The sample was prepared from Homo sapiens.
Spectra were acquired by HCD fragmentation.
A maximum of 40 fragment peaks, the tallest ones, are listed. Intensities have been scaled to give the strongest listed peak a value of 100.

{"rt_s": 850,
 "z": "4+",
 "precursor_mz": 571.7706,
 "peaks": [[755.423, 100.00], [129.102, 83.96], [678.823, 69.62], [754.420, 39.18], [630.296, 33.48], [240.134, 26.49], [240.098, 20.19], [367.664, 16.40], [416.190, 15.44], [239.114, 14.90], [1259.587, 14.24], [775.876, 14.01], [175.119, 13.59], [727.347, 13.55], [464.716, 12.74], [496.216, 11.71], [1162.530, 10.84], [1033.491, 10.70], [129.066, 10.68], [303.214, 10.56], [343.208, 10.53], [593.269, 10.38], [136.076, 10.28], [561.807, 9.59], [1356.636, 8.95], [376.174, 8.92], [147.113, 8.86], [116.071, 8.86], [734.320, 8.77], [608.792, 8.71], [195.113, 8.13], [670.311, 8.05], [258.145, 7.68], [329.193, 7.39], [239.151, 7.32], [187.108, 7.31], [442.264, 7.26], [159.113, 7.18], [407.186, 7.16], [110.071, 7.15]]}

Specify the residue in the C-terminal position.
Arginine [R].

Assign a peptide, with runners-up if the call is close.
THHKDDPPPPEDDENKEKR
Certainty: firm, 99%
Other contenders: nothing close

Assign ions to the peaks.
110.071 H immonium | 175.119 y1 | 195.113 internal PP | 239.114 b2 | 240.134 internal KE-H2O | 258.145 internal KE | 303.214 y2 | 367.664 b6 2+ | 376.174 b3 | 407.186 b7-H2O 2+ | 416.190 b7 2+ | 464.716 b8 2+ | 496.216 internal HKDD | 630.296 y10 2+ | 670.311 y11-NH3 2+ | 678.823 y11 2+ | 727.347 y12 2+ | 734.320 b6 | 775.876 y13 2+ | 1033.491 y8 | 1162.530 y9 | 1259.587 y10 | 1356.636 y11